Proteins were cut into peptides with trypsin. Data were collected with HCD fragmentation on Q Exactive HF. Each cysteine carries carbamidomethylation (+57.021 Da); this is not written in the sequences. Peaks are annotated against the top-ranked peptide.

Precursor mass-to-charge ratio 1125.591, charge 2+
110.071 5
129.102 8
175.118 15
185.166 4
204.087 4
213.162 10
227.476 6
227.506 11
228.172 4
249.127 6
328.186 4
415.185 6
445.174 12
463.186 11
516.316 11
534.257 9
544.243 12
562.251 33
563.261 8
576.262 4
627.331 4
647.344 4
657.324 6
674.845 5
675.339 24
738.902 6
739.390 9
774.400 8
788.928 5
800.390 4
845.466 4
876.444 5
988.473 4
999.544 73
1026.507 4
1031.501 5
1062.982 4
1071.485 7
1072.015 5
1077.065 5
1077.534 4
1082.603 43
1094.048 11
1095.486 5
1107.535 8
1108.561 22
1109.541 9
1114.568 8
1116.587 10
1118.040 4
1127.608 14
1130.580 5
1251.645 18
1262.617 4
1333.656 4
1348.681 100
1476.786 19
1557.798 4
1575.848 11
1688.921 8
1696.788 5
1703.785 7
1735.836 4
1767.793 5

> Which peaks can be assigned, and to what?
110.071 → Imm-H
175.118 → y1
185.166 → internal-VI-CO
213.162 → internal-VI
228.172 → internal-VK
249.127 → a2
328.186 → internal-DVI
445.174 → b4-H2O
463.186 → b4
516.316 → y4
534.257 → a5
544.243 → b5-H2O
562.251 → b5
647.344 → a6
657.324 → b6-H2O
674.845 → b12 2+
675.339 → b6
738.902 → y13 2+
774.400 → b7
999.544 → b9
1114.568 → y10
1116.587 → precursor-H2O 2+
1251.645 → b11
1348.681 → b12
1476.786 → y13
1575.848 → y14
1688.921 → y15

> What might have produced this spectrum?
#1 EFADVIVKPHDPATVDEVLR 99%

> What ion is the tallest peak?
The ion b12 accounts for m/z 1348.681: the first 12 residues (EFADVIVKPHDP), charge 1+.

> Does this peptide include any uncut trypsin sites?
None.

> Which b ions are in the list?
b4, b5, b6, b7, b9, b11 and b12.